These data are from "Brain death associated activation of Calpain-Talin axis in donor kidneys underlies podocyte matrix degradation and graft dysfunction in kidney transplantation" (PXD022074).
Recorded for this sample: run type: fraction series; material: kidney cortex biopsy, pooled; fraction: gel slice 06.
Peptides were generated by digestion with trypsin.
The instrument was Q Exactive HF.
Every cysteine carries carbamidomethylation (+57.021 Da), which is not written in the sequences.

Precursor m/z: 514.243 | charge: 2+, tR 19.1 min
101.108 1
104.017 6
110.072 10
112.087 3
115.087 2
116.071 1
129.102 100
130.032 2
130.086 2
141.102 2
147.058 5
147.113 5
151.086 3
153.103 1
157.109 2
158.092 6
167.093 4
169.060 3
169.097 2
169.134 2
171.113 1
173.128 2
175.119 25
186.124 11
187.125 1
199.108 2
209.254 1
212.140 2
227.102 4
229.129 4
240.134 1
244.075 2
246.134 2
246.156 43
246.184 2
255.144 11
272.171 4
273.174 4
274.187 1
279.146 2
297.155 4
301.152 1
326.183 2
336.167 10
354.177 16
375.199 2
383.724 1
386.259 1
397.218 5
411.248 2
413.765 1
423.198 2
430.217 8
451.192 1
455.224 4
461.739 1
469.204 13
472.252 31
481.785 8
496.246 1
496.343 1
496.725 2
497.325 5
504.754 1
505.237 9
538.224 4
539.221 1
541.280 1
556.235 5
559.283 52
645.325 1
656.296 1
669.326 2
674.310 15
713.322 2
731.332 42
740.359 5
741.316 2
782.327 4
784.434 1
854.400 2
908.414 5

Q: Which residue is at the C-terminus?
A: That is arginine (R).

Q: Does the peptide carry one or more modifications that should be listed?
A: Yes. To report: cyclisation to pyroglutamate on the N-terminus.

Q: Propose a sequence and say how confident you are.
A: [-17.0265]-QGKGDSPEAR
Certainty: 0.99

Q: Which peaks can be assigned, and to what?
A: y1 = 175.119; y2 = 246.156; y3 = 375.199; y4 = 472.252; y5 = 559.283; y6 = 674.310; y7 = 731.332; y8 2+ = 430.217; b2 = 169.060; b3 = 297.155; b4 = 354.177; b5 = 469.204; b6 = 556.235; b8 = 782.327; y1-H2O = 157.109; y1-NH3 = 158.092; y2-NH3 = 229.129; y4-NH3 = 455.224; y6-H2O = 656.296; y7-H2O = 713.322; b3-H2O = 279.146; b4-H2O = 336.167; b5-H2O = 451.192; b6-H2O = 538.224; a4 = 326.183; prec-H2O 2+ = 505.237; int(GK) = 186.124; int(PE-CO) = 199.108; int(PE) = 227.102; int(KGD) = 301.152; imm K = 101.108; imm R-NH3 = 112.087; int(GK) isotope = 187.125

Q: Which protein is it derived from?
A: Vinculin (VCL, P18206), residues 451 to 460.

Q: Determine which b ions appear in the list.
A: b2, b3, b4, b5, b6 and b8.

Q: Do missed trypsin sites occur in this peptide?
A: Total missed: 1 (after K3).

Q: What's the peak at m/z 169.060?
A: Peak at m/z 169.060, assigned b2: the first 2 residues (QG), charge 1+.